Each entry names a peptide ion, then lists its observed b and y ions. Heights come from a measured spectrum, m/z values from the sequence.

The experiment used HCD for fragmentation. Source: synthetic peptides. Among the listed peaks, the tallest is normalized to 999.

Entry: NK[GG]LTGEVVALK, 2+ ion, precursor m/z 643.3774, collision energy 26
147.113,"250" y1
260.197,"70" y2
331.234,"140" y3
357.188,"619" b2
430.302,"60" y4
470.272,"330" b3
478.264,"20" b8^2
513.783,"30" b9^2
529.371,"30" y5
571.320,"100" b4
586.356,"370" y10^2
628.341,"20" b5
658.413,"30" y6
715.435,"260" y7
757.384,"20" b6
816.483,"749" y8
856.452,"60" b7
929.567,"999" y9
955.521,"80" b8
1026.558,"90" b9
1139.642,"80" b10

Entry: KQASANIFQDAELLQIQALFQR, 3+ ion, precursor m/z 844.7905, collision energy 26
175.119,"160" y1
303.178,"200" y2
328.198,"20" b3
415.230,"20" b4
430.735,"20" b8^2
450.246,"759" y3
486.267,"40" b5
494.764,"20" b9^2
502.288,"40" y8^2
552.278,"140" b10^2
558.830,"60" y9^2
563.330,"410" y4
587.796,"120" b11^2
600.310,"100" b6
615.372,"20" y10^2
634.367,"639" y5
652.318,"639" b12^2
708.859,"400" b13^2
713.394,"370" b7
762.426,"999" y6
765.402,"200" b14^2
829.431,"220" b15^2
836.954,"20" y14^2
860.462,"130" b8
875.510,"849" y7
885.973,"220" b16^2
950.002,"70" b17^2
985.521,"190" b18^2
988.521,"110" b9
1003.568,"909" y8
1042.063,"40" b19^2
1059.571,"20" y18^2
1103.548,"100" b10
1116.652,"490" y9
1174.585,"80" b11
1229.736,"110" y10
1303.628,"300" b12
1358.779,"70" y11
1416.712,"220" b13
1529.796,"160" b14
1544.843,"40" y13
1657.854,"40" b15

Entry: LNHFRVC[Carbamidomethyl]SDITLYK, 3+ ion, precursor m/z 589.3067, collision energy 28
147.113,"315" y1
228.134,"158" b2
310.176,"315" y2
334.685,"53" b5^2
365.193,"105" b3
464.235,"53" b7^2
565.264,"210" b9^2
621.806,"158" b10^2
627.829,"105" y10^2
637.392,"53" y5
672.330,"420" b11^2
701.363,"683" y11^2
728.872,"105" b12^2
769.893,"999" y12^2
810.404,"53" b13^2
826.914,"263" y13^2

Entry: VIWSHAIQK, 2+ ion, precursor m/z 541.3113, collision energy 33
147.113,"390" y1
213.160,"220" b2
275.171,"120" y2
298.679,"110" y5^2
342.195,"50" y6^2
388.255,"140" y3
399.239,"20" b3
435.235,"380" y7^2
459.293,"210" y4
491.777,"120" y8^2
596.352,"260" y5
683.383,"619" y6
869.463,"999" y7
982.547,"90" y8